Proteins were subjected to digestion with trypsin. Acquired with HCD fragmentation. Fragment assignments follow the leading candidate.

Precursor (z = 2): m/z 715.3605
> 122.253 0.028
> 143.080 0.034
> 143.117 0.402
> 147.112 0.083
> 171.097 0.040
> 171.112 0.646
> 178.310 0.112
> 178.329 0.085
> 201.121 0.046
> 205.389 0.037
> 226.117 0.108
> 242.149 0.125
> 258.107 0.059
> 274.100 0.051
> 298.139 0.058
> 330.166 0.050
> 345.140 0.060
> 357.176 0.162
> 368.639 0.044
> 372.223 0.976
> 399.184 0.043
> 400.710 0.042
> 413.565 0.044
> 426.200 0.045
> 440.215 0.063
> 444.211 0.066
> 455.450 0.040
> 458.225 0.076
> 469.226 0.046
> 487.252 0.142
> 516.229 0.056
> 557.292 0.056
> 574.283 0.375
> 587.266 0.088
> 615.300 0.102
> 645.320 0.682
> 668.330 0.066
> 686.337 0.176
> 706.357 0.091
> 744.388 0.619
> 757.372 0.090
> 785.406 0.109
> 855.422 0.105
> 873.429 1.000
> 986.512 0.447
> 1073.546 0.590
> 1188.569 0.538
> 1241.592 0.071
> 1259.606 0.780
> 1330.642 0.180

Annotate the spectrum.
y1 +K 147.112, y3 +PQ 372.223, y4 +D 487.252, y5 +S 574.283, y6 +A 645.320, y7 +V 744.388, y8 +E 873.429, y9 +L 986.512, y10 +S 1073.546, y11 +D 1188.569, y12 +A 1259.606, y13 +A 1330.642, b2 +VA 171.112, b3 +A 242.149, b4 +D 357.176, b5 +S 444.211, b6 +L 557.292, b7 +E 686.337, b8 +V 785.406, y8-H2O 855.422, y12-H2O 1241.592, b5-H2O 426.200, b7-H2O 668.330, a2 143.117, p-H2O 2+ 706.357, int. AA 143.080, int. SL 201.121, int. PQ 226.117, int. AAD 258.107, int. ADS 274.100, int. SLE 330.166, int. AADS 345.140

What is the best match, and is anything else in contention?
#1 VAADSLEVASDPQK - 99%

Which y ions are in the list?
y1, y3, y4, y5, y6, y7, y8, y9, y10, y11, y12 and y13.